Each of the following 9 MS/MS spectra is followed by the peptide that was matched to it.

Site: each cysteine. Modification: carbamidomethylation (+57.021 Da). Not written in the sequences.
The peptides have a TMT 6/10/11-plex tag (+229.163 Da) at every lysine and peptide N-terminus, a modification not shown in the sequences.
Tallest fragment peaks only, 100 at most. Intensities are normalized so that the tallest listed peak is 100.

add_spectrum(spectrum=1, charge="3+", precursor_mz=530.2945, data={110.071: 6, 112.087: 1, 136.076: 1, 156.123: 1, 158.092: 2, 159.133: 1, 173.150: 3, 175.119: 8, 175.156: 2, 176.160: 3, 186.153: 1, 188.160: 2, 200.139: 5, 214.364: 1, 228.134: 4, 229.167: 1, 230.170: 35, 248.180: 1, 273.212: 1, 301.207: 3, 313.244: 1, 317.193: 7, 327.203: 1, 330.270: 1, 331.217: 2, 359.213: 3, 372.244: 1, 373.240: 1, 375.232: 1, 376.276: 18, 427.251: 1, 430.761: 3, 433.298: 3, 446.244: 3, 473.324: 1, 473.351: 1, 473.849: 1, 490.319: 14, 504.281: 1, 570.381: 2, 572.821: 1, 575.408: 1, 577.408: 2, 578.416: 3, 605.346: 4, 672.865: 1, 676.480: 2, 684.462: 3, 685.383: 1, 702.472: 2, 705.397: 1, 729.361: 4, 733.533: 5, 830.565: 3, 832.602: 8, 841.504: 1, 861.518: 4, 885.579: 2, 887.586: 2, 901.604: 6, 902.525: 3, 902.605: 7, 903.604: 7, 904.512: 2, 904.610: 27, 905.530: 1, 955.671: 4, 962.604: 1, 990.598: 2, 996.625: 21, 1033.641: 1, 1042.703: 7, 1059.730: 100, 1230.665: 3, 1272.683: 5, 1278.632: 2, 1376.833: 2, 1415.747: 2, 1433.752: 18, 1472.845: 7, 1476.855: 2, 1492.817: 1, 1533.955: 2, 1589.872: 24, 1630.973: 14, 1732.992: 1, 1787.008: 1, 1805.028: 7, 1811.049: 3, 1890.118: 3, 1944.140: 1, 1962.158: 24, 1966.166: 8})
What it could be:
  ESPADAKDAAR (confidence 0.90)
Formula: C61[13C]8H115N17[15N]2O23
Annotation: 175.119 (y1) | 317.193 (y3) | 430.761 (y6²⁺) | 1230.665 (y10) | 359.213 (b1) | 446.244 (b2) | 729.361 (b5) | 1272.683 (b8) | 158.092 (y1-NH3) | 331.217 (a1) | 112.087 (Imm-R-NH3) | 230.170 (cleaved tag)

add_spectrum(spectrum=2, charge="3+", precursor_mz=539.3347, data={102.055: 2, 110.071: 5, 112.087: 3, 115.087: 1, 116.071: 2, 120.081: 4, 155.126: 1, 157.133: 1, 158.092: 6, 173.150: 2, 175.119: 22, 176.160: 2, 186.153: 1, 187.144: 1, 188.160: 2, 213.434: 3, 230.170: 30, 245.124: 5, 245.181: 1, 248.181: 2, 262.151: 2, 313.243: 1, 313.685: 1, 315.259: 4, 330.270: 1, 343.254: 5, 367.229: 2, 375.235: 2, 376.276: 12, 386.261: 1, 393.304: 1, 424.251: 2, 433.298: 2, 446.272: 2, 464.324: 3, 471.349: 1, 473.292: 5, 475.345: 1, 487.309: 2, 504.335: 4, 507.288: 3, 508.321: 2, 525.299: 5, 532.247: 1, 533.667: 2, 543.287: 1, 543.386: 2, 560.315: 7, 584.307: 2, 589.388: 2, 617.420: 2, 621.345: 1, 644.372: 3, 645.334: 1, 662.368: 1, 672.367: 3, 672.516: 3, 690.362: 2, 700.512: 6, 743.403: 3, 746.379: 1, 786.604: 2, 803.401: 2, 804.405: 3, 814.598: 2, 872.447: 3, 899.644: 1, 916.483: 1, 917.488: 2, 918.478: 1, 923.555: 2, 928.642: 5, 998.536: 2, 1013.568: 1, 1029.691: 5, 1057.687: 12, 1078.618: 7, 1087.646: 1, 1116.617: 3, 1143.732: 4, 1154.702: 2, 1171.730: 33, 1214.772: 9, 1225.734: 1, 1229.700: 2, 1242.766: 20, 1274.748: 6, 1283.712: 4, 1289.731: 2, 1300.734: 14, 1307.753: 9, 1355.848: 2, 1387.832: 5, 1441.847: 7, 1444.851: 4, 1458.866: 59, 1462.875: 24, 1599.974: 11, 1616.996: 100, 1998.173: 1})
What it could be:
  LKLNENAISR (confidence 0.90)
Formula: C65[13C]8H128N18[15N]2O20
Annotation: 175.119 (y1) | 262.151 (y2) | 375.235 (y3) | 446.272 (y4) | 560.315 (y5) | 803.401 (y7) | 916.483 (y8) | 343.254 (b1) | 700.512 (b2) | 464.324 (b4²⁺) | 158.092 (y1-NH3) | 245.124 (y2-NH3) | 543.287 (y5-NH3) | 315.259 (a1) | 672.516 (a2) | 102.055 (Imm-E) | 112.087 (Imm-R-NH3) | 230.170 (cleaved tag)

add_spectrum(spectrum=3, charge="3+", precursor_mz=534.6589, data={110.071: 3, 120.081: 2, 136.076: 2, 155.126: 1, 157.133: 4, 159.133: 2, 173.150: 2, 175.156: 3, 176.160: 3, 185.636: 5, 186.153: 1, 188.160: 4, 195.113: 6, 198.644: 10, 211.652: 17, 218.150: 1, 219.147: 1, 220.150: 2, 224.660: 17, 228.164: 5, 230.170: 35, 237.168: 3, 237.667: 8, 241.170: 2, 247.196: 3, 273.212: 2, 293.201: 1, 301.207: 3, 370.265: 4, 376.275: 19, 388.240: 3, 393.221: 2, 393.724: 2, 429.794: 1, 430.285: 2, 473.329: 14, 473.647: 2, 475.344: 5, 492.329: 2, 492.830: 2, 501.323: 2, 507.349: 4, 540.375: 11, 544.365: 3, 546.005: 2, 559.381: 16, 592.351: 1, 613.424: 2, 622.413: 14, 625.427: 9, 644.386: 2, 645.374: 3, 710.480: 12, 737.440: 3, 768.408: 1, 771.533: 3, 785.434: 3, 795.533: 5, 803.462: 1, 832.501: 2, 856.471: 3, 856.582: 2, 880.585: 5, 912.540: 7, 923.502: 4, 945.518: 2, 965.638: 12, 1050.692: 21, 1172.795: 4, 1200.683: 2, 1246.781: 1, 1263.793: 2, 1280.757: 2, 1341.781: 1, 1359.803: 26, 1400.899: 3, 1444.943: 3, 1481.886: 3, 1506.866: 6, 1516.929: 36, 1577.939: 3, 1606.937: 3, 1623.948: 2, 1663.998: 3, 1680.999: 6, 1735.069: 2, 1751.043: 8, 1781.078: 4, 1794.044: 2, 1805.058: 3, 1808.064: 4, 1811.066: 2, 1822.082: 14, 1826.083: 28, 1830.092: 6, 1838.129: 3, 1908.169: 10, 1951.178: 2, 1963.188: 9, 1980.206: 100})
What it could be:
  SITNASAAIAPK (confidence 0.90)
Formula: C65[13C]8H126N16[15N]2O21
Annotation: 376.275 (y1) | 473.329 (y2) | 237.168 (y2²⁺) | 544.365 (y3) | 430.285 (b2) | 645.374 (b4) | 945.518 (b8) | 785.434 (b6-H2O) | 856.471 (b7-H2O) | 230.170 (cleaved tag)

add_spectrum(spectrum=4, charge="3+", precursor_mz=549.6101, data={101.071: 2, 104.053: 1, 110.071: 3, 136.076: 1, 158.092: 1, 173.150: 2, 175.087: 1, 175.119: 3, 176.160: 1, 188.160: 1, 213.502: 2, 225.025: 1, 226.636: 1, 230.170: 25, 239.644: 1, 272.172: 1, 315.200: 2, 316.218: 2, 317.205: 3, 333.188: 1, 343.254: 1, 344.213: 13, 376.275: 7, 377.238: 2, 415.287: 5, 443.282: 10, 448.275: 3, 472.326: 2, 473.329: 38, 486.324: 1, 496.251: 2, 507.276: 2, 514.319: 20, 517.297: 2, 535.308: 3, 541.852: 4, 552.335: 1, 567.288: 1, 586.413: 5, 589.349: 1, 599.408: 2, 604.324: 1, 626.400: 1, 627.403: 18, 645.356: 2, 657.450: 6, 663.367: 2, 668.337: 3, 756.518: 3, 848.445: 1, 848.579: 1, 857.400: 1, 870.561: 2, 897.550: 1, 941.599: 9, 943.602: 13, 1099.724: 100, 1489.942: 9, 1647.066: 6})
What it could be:
  FASQQGMTAYGTR (confidence 0.90)
Formula: C68[13C]4H112N19[15N]O22S
Annotation: 175.119 (y1) | 333.188 (y3) | 496.251 (y4) | 567.288 (y5) | 668.337 (y6) | 377.238 (b1) | 448.275 (b2) | 535.308 (b3) | 663.367 (b4) | 848.445 (b6) | 158.092 (y1-NH3) | 517.297 (b3-H2O) | 645.356 (b4-H2O) | 101.071 (Imm-Q) | 104.053 (Imm-M) | 136.076 (Imm-Y) | 230.170 (cleaved tag)

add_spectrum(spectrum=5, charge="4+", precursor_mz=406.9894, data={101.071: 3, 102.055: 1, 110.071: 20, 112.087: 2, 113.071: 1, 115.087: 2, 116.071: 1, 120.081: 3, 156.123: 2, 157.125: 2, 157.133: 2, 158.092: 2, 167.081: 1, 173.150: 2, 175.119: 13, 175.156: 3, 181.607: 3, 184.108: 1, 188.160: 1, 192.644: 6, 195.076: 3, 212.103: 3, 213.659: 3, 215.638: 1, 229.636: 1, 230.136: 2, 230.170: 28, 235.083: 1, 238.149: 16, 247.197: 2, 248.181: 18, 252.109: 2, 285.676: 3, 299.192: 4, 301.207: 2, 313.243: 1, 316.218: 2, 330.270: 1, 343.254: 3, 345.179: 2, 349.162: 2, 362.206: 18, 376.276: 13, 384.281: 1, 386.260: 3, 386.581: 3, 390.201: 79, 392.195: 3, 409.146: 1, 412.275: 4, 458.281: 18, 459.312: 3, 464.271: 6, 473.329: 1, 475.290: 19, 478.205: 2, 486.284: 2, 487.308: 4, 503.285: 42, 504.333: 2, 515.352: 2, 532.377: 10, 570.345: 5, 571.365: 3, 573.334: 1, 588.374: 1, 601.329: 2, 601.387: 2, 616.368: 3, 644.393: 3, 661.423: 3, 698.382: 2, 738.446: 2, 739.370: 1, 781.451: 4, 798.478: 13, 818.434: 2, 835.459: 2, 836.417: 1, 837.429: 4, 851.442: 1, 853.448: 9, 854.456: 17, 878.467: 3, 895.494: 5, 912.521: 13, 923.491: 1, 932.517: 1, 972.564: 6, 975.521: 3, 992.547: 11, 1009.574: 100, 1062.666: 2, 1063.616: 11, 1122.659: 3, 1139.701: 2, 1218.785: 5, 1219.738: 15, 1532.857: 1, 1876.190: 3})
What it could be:
  CIIPNHEKR (confidence 0.99)
Formula: C65[13C]8H123N19[15N]2O18S
Annotation: 175.119 (y1) | 532.377 (y2) | 661.423 (y3) | 798.478 (y4) | 912.521 (y5) | 1009.574 (y6) | 1122.659 (y7) | 390.201 (b1) | 503.285 (b2) | 616.368 (b3) | 158.092 (y1-NH3) | 515.352 (y2-NH3) | 644.393 (y3-NH3) | 781.451 (y4-NH3) | 895.494 (y5-NH3) | 992.547 (y6-NH3) | 362.206 (a1) | 475.290 (a2) | 588.374 (a3) | 184.108 (int. PN-CO) | 212.103 (int. PN) | 252.109 (int. NH) | 349.162 (int. PNH) | 459.312 (int. EK-CO) | 478.205 (int. PNHE) | 487.308 (int. EK) | 835.459 (int. PNHEK) | 102.055 (Imm-E) | 110.071 (Imm-H) | 112.087 (Imm-R-NH3) | 230.170 (cleaved tag)

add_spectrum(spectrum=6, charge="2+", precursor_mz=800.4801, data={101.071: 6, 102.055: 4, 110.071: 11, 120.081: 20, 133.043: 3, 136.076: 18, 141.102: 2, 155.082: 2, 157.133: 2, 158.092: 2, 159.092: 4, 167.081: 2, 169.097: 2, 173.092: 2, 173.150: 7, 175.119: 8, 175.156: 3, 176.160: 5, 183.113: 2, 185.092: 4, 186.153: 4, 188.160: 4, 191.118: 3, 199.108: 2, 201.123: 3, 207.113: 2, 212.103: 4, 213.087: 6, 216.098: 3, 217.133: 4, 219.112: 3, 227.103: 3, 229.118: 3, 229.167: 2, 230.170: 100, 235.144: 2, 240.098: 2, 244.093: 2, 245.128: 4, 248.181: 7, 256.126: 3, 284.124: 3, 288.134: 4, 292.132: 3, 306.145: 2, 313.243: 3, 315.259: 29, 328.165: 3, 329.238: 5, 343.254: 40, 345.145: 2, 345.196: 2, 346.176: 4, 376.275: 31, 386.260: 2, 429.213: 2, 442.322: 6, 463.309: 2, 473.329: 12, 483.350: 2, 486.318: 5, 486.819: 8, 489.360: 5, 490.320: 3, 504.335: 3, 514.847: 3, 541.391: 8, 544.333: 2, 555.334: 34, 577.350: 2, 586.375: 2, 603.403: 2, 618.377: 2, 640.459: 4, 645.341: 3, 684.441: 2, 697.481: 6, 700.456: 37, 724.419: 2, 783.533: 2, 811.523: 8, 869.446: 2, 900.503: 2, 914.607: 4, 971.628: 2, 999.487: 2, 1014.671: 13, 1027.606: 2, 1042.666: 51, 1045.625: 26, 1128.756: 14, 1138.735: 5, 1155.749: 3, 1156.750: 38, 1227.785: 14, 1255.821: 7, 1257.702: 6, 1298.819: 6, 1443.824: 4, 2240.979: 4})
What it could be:
  LPDPFTPNLK (confidence 0.99)
Formula: C70[13C]8H124N14[15N]2O19
Annotation: 376.275 (y1) | 489.360 (y2) | 603.403 (y3) | 700.456 (y4) | 1045.625 (y7) | 1257.702 (y9) | 343.254 (b1) | 555.334 (b3) | 900.503 (b6) | 586.375 (y3-NH3) | 1027.606 (y7-H2O) | 315.259 (a1) | 328.165 (int. PFT-H2O) | 346.176 (int. PFT) | 120.081 (Imm-F) | 230.170 (cleaved tag)

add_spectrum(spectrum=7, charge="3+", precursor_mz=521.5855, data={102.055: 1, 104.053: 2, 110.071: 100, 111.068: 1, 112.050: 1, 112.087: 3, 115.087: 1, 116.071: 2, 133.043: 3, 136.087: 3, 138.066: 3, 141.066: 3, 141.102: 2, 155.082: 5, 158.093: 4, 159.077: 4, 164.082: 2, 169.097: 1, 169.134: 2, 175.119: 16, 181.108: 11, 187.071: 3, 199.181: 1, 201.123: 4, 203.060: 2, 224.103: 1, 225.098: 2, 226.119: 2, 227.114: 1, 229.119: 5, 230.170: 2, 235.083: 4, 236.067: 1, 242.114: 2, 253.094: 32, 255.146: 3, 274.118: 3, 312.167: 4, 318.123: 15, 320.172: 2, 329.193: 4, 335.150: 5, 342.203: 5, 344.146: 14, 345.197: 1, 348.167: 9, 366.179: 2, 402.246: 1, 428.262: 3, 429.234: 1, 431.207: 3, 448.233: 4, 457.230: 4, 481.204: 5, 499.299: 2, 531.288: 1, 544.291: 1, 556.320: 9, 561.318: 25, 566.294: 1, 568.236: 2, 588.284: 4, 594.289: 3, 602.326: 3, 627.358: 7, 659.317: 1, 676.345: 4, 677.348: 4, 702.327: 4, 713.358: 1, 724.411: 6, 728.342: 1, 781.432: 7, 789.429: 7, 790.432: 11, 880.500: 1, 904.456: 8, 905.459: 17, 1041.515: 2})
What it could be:
  DQDNMQAELNR (confidence 0.90)
Formula: C59[13C]4H104N19[15N]O24S
Annotation: 175.119 (y1) | 402.246 (y3) | 531.288 (y4) | 602.326 (y5) | 345.197 (b1) | 588.284 (b3) | 702.327 (b4) | 158.093 (y1-NH3) | 713.358 (y6-NH3) | 102.055 (Imm-E) | 104.053 (Imm-M) | 112.087 (Imm-R-NH3) | 230.170 (cleaved tag)

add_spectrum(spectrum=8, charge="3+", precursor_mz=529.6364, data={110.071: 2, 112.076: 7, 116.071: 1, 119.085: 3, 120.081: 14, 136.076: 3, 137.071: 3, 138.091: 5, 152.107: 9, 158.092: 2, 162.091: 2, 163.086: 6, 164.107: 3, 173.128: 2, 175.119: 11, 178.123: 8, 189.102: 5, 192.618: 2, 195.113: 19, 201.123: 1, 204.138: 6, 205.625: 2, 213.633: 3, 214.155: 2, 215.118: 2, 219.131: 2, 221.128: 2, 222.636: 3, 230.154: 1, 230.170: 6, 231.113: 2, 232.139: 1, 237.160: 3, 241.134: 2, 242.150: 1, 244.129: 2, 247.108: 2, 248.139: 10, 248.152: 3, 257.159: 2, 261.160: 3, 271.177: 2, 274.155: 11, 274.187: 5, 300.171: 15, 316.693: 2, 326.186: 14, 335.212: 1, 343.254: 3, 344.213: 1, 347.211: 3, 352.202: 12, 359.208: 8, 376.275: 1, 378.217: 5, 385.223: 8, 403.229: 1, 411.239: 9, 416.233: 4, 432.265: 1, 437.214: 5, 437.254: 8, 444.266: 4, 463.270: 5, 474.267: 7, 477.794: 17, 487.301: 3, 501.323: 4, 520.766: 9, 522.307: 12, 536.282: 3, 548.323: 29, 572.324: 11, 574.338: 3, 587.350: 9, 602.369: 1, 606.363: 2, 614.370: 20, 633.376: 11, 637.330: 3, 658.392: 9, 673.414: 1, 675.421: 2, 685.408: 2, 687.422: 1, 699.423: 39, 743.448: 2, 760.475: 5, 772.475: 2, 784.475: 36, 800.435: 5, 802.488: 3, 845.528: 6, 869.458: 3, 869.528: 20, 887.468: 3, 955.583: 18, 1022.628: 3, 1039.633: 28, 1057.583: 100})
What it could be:
  NLDLDSIIAEVR (confidence 0.90)
Formula: C66[13C]4H120N17[15N]O23
Annotation: 175.119 (y1) | 274.187 (y2) | 403.229 (y3) | 474.267 (y4) | 587.350 (y5) | 344.213 (b1) | 572.324 (b3) | 685.408 (b4) | 800.435 (b5) | 887.468 (b6) | 158.092 (y1-NH3) | 257.159 (y2-NH3) | 385.223 (y3-H2O) | 869.458 (b6-H2O) | 230.170 (cleaved tag)

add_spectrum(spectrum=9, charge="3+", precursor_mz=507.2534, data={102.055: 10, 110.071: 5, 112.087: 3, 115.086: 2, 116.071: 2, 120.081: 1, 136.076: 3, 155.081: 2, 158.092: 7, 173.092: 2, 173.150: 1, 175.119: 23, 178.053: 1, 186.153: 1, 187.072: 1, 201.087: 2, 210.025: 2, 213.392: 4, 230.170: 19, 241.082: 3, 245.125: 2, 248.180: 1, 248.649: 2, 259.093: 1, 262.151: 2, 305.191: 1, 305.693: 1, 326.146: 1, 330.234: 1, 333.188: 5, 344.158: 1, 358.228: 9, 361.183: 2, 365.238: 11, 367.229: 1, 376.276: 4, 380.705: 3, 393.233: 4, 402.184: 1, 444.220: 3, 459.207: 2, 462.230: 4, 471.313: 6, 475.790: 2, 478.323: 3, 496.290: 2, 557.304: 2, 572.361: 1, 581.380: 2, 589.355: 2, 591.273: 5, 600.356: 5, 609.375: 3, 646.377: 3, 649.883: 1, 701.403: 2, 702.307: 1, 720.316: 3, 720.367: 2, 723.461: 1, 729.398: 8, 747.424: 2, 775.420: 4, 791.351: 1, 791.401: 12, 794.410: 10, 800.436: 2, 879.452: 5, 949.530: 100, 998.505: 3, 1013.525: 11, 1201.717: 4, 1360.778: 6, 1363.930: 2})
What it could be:
  QLEEAEEEASR (confidence 0.99)
Formula: C59[13C]4H103N16[15N]O26
Annotation: 175.119 (y1) | 262.151 (y2) | 333.188 (y3) | 462.230 (y4) | 591.273 (y5) | 720.316 (y6) | 791.351 (y7) | 358.228 (b1) | 471.313 (b2) | 600.356 (b3) | 729.398 (b4) | 800.436 (b5) | 158.092 (y1-NH3) | 245.125 (y2-NH3) | 444.220 (y4-H2O) | 702.307 (y6-H2O) | 330.234 (a1) | 572.361 (a3) | 701.403 (a4) | 102.055 (Imm-E) | 112.087 (Imm-R-NH3) | 230.170 (cleaved tag)

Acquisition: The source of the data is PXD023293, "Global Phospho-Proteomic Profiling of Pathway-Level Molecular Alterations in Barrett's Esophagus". The sample comes from Homo sapiens. Pilot study mapping proteome and phosphoproteome changes in Barrett's esophagus lesions versus paired adjacent normal squamous tissue and biopsies from non-Barrett's patients. Two cohorts of ten biopsies each (discovery, deeply fractionated; validation, shallow) were TMT-multiplexed, with phosphopeptide enrichment. The proteins underwent trypsin digestion. Which instrument? Q Exactive HF-X. Where isotope peaks gave a fragment's charge, it was converted to its singly charged m/z.